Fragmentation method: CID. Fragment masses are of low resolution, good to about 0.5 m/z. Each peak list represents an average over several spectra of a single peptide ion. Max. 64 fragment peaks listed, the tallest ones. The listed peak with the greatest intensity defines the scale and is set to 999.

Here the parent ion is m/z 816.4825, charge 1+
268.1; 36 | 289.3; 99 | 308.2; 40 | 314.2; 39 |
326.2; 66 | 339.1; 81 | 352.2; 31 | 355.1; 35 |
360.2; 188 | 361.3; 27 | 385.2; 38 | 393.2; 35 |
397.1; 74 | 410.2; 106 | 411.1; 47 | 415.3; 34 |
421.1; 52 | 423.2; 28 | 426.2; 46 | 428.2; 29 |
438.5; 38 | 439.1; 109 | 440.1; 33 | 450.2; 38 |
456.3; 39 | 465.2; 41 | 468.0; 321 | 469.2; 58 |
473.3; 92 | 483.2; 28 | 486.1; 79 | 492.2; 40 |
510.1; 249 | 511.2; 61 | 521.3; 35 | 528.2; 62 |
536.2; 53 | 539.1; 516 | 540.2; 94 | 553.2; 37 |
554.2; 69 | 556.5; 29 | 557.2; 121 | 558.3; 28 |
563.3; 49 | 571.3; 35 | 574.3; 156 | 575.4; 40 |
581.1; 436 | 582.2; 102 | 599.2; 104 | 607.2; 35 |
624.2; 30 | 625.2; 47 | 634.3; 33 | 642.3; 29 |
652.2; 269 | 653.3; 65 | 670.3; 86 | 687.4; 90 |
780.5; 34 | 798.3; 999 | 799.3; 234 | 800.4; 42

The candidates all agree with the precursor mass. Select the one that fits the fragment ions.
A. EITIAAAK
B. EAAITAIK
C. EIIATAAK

The answer is A, EITIAAAK. Matched fragment ions of the b and y series: 8 for A, 5 for B and 6 for C.

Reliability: secure
Identified fragments: 289.3 [y3], 360.2 [y4], 473.3 [y5], 574.3 [y6], 687.4 [y7], 599.2 [b6], 670.3 [b7], 581.1 [b6-18], 798.3 [p-18], 361.3 [y4 M+1], 575.4 [y6 M+1], 582.2 [b6-18 M+1]